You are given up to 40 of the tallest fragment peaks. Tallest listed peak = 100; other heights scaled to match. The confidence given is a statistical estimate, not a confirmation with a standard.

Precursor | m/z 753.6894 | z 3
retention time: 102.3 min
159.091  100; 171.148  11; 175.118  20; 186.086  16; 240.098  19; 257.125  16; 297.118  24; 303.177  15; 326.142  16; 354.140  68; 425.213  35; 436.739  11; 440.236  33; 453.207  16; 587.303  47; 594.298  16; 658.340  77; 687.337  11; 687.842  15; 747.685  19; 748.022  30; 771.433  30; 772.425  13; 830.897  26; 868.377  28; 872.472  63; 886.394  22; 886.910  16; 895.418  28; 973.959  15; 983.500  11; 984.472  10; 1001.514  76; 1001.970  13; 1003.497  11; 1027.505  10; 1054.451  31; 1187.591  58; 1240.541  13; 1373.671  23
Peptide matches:
  QGAGGVEGTEWWETLAFHQR | 0.99
PTMs: none | Formula: C101H143N29O31 | Calculated mass: 2258.0505 Da | Precursor error: -1.8 ppm | Matched intensity: 89% | Neutral mass: 2258.046 Da | Residues whose order the peaks leave open: Q1-G2, G4-V6, G8-E10
Matched peaks:
159.091 → immonium W
175.118 → y(1)
186.086 → b(2)
240.098 → b(3)-NH3
257.125 → b(3)
297.118 → b(4)-NH3
303.177 → y(2)
354.140 → b(5)-NH3
436.739 → y(7)++
440.236 → y(3)
453.207 → b(6)-NH3
587.303 → y(4)
594.298 → y(9)++
658.340 → y(5)
687.337 → y(10)++
687.842 → y(10)++ isotope
747.685 → parent-H2O+++
748.022 → parent-NH3+++
771.433 → y(6)
830.897 → y(13)++
868.377 → b(10)-H2O
872.472 → y(7)
886.394 → b(10)
886.910 → y(14)-NH3++
895.418 → y(14)++
983.500 → y(8)-H2O
1001.514 → y(8)
1001.970 → y(17)++
1054.451 → b(11)-H2O
1187.591 → y(9)
1240.541 → b(12)-H2O
1373.671 → y(10)

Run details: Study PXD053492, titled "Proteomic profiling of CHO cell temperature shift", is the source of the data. Material from Cricetulus griseus was analysed. Sample details: strain: CHO-K1 (monoclonal antibody producing); material: cells; medium: SFM-II; treatment: temperature shift to 31 °C. Proteins were subjected to digestion with trypsin. How were the spectra acquired? On Orbitrap Eclipse, using HCD.